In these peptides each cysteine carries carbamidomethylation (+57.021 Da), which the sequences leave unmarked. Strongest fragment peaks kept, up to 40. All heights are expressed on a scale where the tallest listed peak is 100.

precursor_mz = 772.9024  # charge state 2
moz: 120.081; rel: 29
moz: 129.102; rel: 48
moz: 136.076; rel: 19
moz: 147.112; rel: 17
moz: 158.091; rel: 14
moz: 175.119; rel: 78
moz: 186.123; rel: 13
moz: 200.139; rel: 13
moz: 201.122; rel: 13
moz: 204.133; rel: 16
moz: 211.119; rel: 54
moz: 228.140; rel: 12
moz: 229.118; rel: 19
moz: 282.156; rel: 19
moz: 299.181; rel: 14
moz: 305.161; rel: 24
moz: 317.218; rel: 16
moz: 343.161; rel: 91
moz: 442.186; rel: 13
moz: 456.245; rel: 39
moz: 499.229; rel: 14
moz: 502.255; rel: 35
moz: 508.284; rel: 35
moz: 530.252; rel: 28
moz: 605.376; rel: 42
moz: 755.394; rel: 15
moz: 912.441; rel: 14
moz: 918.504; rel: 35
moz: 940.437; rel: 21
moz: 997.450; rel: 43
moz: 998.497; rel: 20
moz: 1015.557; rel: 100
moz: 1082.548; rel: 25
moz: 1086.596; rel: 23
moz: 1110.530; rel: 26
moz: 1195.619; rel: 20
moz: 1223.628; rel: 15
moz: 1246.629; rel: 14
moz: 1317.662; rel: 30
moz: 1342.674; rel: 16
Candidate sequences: {"ARACAPPSEGLLFR": 0.99}
Mods: only the fixed ones
Elemental formula: C67H109N21O19S
Explained intensity: 68%
Measured neutral mass: 1543.790 Da
Fragment assignments: 175.119 [y1], 605.376 [y5], 918.504 [y8], 1015.557 [y9], 508.284 [y9 2+], 1086.596 [y10], 1246.629 [y11], 1317.662 [y12], 299.181 [b3], 530.252 [b5], 940.437 [b9], 997.450 [b10], 499.229 [b10 2+], 1110.530 [b11], 1223.628 [b12], 158.091 [y1-NH3], 305.161 [y2-NH3], 211.119 [b2-NH3], 282.156 [b3-NH3], 442.186 [b4-NH3], 502.255 [a5], 912.441 [a9], 1082.548 [a11], 1195.619 [a12], 120.081 [Imm-F]

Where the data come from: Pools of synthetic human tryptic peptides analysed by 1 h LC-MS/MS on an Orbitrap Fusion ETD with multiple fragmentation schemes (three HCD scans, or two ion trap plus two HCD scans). Sample details: run type: standard. The spectra were recorded with HCD fragmentation. Source: synthetic peptides.